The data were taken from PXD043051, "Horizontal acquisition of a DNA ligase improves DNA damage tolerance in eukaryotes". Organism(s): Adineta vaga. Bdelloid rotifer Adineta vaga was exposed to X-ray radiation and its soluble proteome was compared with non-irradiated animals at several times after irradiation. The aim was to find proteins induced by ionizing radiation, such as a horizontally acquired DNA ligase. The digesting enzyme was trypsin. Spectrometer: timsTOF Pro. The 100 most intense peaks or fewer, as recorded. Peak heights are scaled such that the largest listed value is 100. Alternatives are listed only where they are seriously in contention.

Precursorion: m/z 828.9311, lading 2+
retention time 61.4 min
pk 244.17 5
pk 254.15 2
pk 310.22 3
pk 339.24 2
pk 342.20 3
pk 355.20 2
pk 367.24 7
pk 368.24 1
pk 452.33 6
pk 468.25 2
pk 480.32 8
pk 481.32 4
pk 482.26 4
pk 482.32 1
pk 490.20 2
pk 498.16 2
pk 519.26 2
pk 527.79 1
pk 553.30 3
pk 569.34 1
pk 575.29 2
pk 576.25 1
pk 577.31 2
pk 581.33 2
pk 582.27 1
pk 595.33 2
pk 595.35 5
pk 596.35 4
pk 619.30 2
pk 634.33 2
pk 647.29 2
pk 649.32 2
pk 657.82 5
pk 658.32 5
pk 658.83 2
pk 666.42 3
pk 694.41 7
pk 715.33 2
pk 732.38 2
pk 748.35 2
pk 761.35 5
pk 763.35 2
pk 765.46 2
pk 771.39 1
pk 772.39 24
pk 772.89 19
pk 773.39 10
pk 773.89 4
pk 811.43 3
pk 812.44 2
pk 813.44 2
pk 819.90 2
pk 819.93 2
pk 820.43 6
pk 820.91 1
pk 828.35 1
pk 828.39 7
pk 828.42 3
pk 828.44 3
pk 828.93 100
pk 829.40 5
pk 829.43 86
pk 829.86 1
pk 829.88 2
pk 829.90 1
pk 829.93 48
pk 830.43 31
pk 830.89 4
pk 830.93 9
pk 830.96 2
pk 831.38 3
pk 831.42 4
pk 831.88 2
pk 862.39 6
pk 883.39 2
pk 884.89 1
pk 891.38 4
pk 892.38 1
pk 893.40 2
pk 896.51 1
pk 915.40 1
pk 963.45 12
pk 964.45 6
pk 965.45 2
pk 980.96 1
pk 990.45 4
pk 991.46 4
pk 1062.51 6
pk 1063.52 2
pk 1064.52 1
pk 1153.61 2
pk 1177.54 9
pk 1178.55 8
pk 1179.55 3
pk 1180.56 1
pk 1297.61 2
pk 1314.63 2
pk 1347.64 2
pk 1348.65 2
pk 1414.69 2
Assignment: IPVGIDITTGDAMEPK
Match confidence: near certain, 98%
Mods: none
Calculated mass: 1655.8440 Da
Precursor error: +2.2 ppm
Share of listed intensity explained: 56%
Observed mass: 1655.848 Da
Order taken from the database: P2-V3, I7-D11, M13-E14, P15-K16
Assignments: 244.17 (y2), 575.29 (y5), 1062.51 (y10), 1177.54 (y11), 1347.64 (y13), 772.39 (y15²⁺), 310.22 (b3), 367.24 (b4), 480.32 (b5), 595.35 (b6), 1153.61 (b12), 355.20 (y3-H2O), 339.24 (a4), 452.33 (a5), 819.93 (p-H2O²⁺), 820.43 (p-NH3²⁺), 828.93 (p²⁺), 254.15 (PVG internal), 342.20 (IDI internal), 482.26 (PVGID internal), 368.24 (b4 13C), 481.32 (b5 13C), 772.89 (y15²⁺ 13C), 773.39 (y15²⁺ 13C2), 773.89 (y15²⁺ 13C3), 829.43 (p²⁺ 13C), 1063.52 (y10 13C), 1064.52 (y10 13C2), 1178.55 (y11 13C), 1179.55 (y11 13C2), 1180.56 (y11 13C3), 1348.65 (y13 13C)